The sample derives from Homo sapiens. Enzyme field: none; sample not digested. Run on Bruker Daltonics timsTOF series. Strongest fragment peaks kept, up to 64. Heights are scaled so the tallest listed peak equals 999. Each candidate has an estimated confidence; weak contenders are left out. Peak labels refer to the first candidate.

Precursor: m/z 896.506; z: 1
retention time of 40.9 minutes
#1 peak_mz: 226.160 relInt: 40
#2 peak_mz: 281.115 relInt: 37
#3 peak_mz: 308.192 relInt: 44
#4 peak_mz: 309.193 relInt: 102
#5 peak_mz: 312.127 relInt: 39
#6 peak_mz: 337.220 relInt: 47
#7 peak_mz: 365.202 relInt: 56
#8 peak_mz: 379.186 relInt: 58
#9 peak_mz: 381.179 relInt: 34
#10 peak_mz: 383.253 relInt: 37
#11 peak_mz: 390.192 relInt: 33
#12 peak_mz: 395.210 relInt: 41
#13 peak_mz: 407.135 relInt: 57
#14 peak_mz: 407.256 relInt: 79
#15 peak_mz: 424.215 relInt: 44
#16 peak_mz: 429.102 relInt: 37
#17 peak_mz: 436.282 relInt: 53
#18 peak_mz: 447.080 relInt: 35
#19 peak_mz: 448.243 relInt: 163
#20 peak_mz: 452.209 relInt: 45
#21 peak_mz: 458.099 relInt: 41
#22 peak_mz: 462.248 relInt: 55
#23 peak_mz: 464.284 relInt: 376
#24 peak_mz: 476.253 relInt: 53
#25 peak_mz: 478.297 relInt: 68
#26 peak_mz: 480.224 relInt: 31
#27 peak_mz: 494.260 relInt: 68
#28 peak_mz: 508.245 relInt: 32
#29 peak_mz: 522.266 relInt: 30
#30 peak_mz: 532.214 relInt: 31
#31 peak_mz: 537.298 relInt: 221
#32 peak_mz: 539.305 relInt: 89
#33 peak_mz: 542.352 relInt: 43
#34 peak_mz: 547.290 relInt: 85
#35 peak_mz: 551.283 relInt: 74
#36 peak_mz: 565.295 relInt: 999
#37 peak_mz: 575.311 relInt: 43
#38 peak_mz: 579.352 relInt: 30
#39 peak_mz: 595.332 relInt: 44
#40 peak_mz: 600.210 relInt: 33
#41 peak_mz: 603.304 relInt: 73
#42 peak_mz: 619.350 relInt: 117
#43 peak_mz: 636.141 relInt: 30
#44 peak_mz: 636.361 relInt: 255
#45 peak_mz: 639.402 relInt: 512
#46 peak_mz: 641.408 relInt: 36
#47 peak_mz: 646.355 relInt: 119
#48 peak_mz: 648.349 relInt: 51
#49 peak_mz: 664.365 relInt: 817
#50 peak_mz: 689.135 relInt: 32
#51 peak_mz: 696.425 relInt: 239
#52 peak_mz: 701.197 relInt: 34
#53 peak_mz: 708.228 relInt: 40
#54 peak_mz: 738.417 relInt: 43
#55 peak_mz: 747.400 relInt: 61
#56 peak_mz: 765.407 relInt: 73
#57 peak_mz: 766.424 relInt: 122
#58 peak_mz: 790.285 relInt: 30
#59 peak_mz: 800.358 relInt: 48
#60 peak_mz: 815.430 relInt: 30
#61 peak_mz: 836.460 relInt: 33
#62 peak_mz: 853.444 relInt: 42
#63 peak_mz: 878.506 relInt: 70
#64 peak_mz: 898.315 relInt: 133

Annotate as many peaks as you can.
int PPI: 308.192
int EGPP: 381.179
a5: 424.215
b5: 452.209
a6: 537.298
y5: 542.352
b6-H2O: 547.290
b6: 565.295
a7: 636.361
y6: 639.402
b7-H2O: 646.355
b7: 664.365
y7: 696.425
b8-H2O: 747.400
b8: 765.407
p-H2O: 878.506

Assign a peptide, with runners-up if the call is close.
1. AEGPPIVTL, 0.99

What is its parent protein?
Carnitine O-acetyltransferase (CRAT, P43155), residues 346 to 354.

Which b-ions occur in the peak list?
b5, b6, b7 and b8.

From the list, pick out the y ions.
y5, y6 and y7.